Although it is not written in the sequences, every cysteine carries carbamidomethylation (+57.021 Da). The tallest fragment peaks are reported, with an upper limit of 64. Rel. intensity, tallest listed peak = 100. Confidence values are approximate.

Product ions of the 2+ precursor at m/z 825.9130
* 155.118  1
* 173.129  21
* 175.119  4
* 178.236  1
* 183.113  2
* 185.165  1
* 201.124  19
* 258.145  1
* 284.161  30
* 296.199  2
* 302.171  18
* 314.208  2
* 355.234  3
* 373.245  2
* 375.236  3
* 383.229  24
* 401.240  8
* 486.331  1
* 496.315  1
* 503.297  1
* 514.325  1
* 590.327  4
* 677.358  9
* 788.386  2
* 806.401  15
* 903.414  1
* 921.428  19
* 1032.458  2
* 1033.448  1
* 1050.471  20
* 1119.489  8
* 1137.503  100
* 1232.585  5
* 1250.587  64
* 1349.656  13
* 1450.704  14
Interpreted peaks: 1137.50 y10, 1250.59 y11, 284.16 b3-H2O, 383.23 b4-H2O, 173.13 a2, 1050.47 y9, 201.12 b2, 921.43 y8, 302.17 b3, 806.40 y7, 1450.70 y13, 1349.66 y12, 677.36 y6, 401.24 b4, 1119.49 y10-H2O, 1232.59 y11-H2O, 175.12 y1, 590.33 y5, 375.24 y3, 788.39 y7-H2O, 1032.46 y9-H2O, 314.21 int. ITV, 183.11 b2-H2O, 373.25 a4, 296.20 int. ITV-H2O, 1033.45 y9-NH3, 496.32 b5-H2O, 503.30 y4, 903.41 y8-H2O, 486.33 a5, 514.33 b5
Leading candidate: SITVISEDESSQSLR, probability 0.99
PTMs: none | Calculated mass: 1649.8108 Da | Explained intensity: 98% | Protein match: Nesprin-1-like isoform X1 (LOC113497210, A0A7E5VVT2) | Position in protein: 11638-11652 | Measured neutral mass: 1649.811 Da | Order taken from the database: S1-I2, S13-L14

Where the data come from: Species in the dataset: Spodoptera frugiperda and Trichoplusia ni. Sample conditions: strain: High Five; material: cells; extract: tryptic peptides, high pH reversed-phase prefractionated; method: MaxQuant Andromeda peak list, HCD FTMS. Digestion protease: trypsin. Fragment m/z values are singly charged equivalents where a charge could be assigned, and as recorded otherwise.